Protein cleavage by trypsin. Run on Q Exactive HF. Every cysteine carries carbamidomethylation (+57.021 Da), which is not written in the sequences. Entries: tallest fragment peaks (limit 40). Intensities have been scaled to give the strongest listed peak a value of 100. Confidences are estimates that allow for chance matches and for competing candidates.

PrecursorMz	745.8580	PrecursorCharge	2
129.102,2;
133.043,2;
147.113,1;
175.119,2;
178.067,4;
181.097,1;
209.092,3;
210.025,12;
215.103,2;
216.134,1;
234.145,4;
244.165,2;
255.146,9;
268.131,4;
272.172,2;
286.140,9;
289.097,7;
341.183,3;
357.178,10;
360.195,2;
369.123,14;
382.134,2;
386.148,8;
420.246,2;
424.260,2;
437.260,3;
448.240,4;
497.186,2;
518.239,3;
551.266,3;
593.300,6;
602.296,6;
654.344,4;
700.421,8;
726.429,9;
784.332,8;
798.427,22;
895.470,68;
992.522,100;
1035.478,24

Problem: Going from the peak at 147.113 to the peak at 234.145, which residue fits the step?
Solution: Between the peaks lies a gap of 87.032, matching serine (S), for which the residue mass is 87.032.

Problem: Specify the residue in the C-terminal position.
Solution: That is lysine (K).

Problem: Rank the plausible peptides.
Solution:
* [Acetyl]-ATAAVHEDYASVSK, probability 99%

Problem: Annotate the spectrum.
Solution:
129.102 y1-H2O
147.113 y1
215.103 b2
216.134 y2-H2O
234.145 y2
268.131 b3-H2O
286.140 b3
357.178 b4
420.246 y4
518.239 y9^2
593.300 b6
654.344 y6
1035.478 y9